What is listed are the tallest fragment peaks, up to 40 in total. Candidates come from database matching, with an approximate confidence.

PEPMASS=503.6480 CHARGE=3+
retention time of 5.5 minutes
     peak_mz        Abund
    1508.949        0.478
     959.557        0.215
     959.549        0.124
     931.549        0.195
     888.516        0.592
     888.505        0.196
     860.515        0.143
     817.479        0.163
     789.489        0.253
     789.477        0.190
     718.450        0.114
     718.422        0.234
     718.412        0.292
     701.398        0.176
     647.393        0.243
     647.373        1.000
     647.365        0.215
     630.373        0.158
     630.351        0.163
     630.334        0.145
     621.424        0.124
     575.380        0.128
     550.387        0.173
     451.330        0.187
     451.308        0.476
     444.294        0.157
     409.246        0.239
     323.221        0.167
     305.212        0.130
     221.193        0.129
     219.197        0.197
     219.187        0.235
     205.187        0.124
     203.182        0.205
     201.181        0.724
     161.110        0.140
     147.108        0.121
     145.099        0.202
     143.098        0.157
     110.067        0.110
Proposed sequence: [+304.2054]-RADAVAAVK[+304.2054], 99%
PTMs: an iTRAQ 8-plex tag on the N-terminus and an iTRAQ 8-plex tag on K9; Calculated mass: 1507.9296 Da; Mass error: -4.9 ppm; Intensity explained: 37%; Cleavages seen: 5 of 8; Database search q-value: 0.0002; Order not shown by the fragments: R1-D3, V8-K9
Matched peaks:
647.373 b3
888.516 b6
718.412 b4
789.489 a5
409.246 b5(2+)
959.557 b7
701.398 b4-NH3
550.387 y2
630.351 b3-NH3
817.479 b5
305.212 cleaved tag
621.424 y3

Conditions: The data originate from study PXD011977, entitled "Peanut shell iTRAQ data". Derived from Arachis hypogaea. The sample: run type: fraction series; material: shell; extract: high-pH reversed-phase peptide fraction; itraq channels: mixed treatment conditions. Proteolysis: trypsin. The mass spectrometer used for acquisition was TripleTOF 5600.